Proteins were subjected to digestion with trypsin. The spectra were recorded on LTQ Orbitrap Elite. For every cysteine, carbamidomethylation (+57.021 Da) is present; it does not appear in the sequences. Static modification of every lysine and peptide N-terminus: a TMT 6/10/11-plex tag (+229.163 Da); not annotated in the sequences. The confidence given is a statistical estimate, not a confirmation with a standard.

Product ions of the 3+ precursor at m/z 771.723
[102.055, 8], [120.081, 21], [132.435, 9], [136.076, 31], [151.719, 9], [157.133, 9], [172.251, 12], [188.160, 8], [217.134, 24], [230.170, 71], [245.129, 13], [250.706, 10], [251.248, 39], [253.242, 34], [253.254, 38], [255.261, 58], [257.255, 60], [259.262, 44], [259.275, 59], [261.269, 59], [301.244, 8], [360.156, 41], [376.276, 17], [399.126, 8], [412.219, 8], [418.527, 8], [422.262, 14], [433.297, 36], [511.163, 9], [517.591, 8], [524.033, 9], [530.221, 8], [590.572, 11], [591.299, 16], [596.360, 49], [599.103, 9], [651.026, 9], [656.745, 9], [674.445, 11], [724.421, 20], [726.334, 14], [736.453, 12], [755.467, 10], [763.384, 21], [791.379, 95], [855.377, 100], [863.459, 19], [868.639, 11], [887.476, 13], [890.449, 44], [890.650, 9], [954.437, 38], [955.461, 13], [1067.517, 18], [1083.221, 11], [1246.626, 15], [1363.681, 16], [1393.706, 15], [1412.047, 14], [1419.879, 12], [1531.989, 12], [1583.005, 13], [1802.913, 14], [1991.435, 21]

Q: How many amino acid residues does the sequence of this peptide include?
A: 15 amino acid residues.

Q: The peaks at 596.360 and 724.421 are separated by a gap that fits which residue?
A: Spacing 128.061 -> glutamine (Q), residue mass 128.059.

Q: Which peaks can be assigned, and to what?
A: 376.28 [y1], 433.30 [y2], 596.36 [y3], 724.42 [y4], 887.48 [y5], 1246.63 [y8], 726.33 [b4], 855.38 [b5], 954.44 [b6], 1067.52 [b7], 591.30 [b3-CH4SO], 791.38 [b5-CH4SO], 890.45 [b6-CH4SO], 360.16 [int(PFD)], 102.06 [imm E], 120.08 [imm F], 136.08 [imm Y], 230.17 [tag ion]

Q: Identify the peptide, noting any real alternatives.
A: M[Oxidation]YDAEVIPFDYQYGK
Probability correct: 0.99

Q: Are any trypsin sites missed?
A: No missed cleavages.

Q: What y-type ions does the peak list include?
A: y1, y2, y3, y4, y5 and y8.

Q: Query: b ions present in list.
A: b4, b5, b6 and b7.

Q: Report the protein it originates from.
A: Vitellogenin (MGAL_10B083961, A0A8B6F3S5), residues 1049 to 1063.